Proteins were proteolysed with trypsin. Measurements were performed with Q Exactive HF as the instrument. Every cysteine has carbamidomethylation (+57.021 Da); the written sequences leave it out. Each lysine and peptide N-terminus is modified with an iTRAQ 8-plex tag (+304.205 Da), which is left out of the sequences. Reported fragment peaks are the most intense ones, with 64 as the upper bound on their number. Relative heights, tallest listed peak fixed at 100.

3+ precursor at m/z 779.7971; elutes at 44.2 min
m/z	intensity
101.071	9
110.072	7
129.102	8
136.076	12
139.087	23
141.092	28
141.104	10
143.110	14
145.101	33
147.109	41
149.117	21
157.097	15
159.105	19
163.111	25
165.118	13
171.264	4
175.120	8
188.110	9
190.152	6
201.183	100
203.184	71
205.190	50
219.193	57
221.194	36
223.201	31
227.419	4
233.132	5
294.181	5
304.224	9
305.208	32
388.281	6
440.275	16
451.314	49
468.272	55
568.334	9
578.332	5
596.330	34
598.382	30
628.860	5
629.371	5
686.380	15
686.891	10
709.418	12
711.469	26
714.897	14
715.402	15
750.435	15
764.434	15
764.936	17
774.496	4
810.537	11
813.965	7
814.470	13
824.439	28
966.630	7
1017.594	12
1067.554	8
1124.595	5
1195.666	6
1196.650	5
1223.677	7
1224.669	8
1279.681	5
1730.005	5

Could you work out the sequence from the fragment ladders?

The precursor appears at m/z 779.7971 with charge 3+; its neutral mass is 2336.369 Da.

y series | from C-terminus | start H2O + H+ (19.018):
y1 451.314: +432.296 = K(+304.21)
y2 598.382: +147.068 = F
y3 711.469: +113.087 = L/I
y4 810.537: +99.068 = V
y 966.630: +156.093 = possibly R, or G + V
MH+ exceeds the last y ion by 1370.75, corresponding to a gap, not read here

Take a proton (1.007) as the start and read the b series from the N-terminus:
b1 468.272: +467.265 = Y with the terminal +304.21
b2 596.330: +128.058 = Q
b3 709.418: +113.088 = L/I
b4 824.439: +115.021 = D

Between the cleavages of b 824.439 and y 966.630, by the precursor mass: 547.32 = possibly D + K(+304.21)

Partial sequence: YQLD<gap 547.32><gap 156.093>VLFK. L is written for L/I.

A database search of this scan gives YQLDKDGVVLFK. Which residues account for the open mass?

K[iTRAQ8plex]D accounts for the 547.32 gap (calc. 547.327).
GV accounts for the 156.093 gap (calc. 156.090).
Its calculated mass is 2336.387 Da, and the precursor gives 2336.369.

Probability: 99%
Matched peaks:
ion	m/z
y1	451.314
y2	598.382
y3	711.469
y4	810.537
y6	966.630
b1	468.272
b2	596.330
b3	709.418
b4	824.439
b6++	686.380
b7++	714.897
b8++	764.434
b9++	813.965
b2-H2O	578.332
a1	440.275
a2	568.334
imm. Q	101.071
imm. Y	136.076
cleaved tag	305.208
b7++ M+1	715.402
b8++ M+1	764.936
b9++ M+1	814.470